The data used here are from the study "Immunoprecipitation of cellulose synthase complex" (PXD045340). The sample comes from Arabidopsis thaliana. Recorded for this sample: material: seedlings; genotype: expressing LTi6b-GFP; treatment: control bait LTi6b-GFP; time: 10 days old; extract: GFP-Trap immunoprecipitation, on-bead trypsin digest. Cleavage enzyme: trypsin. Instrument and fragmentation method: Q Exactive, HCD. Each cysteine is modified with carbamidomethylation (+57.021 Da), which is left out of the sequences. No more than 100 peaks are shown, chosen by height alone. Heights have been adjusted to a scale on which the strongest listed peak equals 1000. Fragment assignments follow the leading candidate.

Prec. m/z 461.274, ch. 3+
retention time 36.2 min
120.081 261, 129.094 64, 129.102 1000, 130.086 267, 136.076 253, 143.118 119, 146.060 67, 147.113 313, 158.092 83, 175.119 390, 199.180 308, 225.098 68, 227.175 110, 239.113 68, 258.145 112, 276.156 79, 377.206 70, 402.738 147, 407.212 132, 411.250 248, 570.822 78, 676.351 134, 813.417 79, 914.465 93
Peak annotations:
129.102  y1-H2O
130.086  y1-NH3
147.113  y1
258.145  y2-H2O
276.156  y2
377.206  y3
402.738  b7-NH3²⁺
407.212  y7²⁺
411.250  b7²⁺
570.822  y10²⁺
676.351  y6
813.417  y7
914.465  y8
Interpretation: KLLLTHDIATEK (99%)
Modified residues: none; Monoisotopic mass: 1380.7977 Da; Observed mass: 1380.800 Da